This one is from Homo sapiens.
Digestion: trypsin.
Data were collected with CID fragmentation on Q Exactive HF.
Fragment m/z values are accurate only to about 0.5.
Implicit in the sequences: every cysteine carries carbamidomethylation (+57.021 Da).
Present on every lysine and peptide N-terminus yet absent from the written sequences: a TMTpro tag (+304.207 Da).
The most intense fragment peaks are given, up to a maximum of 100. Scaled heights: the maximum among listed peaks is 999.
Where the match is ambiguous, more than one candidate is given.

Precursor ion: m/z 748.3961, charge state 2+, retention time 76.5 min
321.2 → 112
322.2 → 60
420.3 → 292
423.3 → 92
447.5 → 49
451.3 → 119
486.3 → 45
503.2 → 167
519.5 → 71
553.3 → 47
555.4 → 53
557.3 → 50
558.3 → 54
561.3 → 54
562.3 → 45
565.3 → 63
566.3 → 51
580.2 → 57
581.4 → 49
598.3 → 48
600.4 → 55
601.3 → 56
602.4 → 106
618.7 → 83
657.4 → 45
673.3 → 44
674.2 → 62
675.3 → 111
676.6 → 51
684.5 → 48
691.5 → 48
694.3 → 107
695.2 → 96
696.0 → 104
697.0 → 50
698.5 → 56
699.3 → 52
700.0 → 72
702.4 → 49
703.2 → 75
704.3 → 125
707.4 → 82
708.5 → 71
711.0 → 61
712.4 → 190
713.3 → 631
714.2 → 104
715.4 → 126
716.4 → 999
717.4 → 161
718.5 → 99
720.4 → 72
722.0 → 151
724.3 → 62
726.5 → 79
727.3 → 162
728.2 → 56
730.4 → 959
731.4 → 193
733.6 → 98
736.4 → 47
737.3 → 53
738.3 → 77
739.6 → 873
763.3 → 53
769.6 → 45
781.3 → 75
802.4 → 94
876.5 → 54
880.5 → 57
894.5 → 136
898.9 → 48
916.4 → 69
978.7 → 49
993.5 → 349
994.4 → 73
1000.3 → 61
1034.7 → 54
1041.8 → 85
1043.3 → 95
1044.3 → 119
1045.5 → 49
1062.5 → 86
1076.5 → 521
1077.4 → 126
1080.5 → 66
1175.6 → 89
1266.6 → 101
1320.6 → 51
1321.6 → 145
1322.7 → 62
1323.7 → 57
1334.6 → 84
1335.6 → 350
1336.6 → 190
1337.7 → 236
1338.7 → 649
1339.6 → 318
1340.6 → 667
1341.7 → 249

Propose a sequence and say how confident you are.
DCNSLVSIQR (almost certain)

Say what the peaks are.
420.3  b1
486.3  y4-NH3
503.2  y4
580.2  b2
602.4  y5
694.3  b3
698.5  y6-NH3
715.4  y6
739.6  parent-H2O++
763.3  b4-H2O
781.3  b4
802.4  y7
876.5  b5-H2O
894.5  b5
916.4  y8
993.5  b6
994.4  b6 13C
1062.5  b7-H2O
1076.5  y9
1077.4  y9 13C
1080.5  b7
1175.6  b8-H2O
1321.6  b9
1322.7  b9 13C

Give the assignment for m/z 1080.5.
m/z 1080.5 is labelled b7, which refers to the first 7 residues (DCNSLVS), charge 1+.

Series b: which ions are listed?
b1, b2, b3, b4, b5, b6, b7 and b9.

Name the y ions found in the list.
y4, y5, y6, y7, y8 and y9.

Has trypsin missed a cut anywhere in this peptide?
None present.